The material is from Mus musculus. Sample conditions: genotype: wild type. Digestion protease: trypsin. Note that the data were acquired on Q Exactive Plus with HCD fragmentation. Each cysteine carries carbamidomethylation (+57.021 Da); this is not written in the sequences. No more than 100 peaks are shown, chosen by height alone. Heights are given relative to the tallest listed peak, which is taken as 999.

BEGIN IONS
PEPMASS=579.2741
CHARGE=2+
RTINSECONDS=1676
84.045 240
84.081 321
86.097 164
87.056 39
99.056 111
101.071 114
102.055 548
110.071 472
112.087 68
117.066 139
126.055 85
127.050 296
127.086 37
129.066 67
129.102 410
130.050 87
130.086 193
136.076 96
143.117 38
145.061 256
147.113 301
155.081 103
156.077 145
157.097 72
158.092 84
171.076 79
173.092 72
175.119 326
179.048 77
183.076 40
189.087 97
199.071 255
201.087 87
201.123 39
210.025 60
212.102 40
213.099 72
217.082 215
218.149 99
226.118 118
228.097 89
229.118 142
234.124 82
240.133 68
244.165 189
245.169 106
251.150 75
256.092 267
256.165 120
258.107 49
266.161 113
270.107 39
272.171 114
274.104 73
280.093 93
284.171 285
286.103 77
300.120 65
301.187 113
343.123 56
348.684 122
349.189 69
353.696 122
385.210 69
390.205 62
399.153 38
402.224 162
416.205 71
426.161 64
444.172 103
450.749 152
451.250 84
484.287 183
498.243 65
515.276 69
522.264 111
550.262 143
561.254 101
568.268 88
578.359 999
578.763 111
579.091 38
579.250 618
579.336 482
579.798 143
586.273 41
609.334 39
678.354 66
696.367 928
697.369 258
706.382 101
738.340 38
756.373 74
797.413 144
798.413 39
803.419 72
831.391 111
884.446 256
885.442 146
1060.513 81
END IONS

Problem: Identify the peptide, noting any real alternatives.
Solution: GSESTPDSLHK
P(correct): 99%

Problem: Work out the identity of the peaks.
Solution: y1 at 147.113, y2 at 284.171, y4 at 484.287, y6 at 696.367, y6²⁺ at 348.684, y7 at 797.413, y8 at 884.446, b2 at 145.061, b3 at 274.104, y1-H2O at 129.102, y1-NH3 at 130.086, y2-H2O at 266.161, y6-H2O at 678.354, y7-H2O²⁺ at 390.205, y9-H2O²⁺ at 498.243, b2-H2O at 127.050, b3-H2O at 256.092, b4-H2O at 343.123, b5-H2O at 444.172, a2 at 117.066, internal PDS at 300.120, internal PDSLH at 550.262, immonium E-H2O at 84.045, immonium K-NH3 at 84.081, immonium L/I at 86.097, immonium E at 102.055, immonium H at 110.071, y6²⁺ 13C at 349.189, y6 13C at 697.369, y7 13C at 798.413, y8 13C at 885.442

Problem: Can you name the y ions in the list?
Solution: y1, y2, y4, y6, y7 and y8.

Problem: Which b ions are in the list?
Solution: b2 and b3.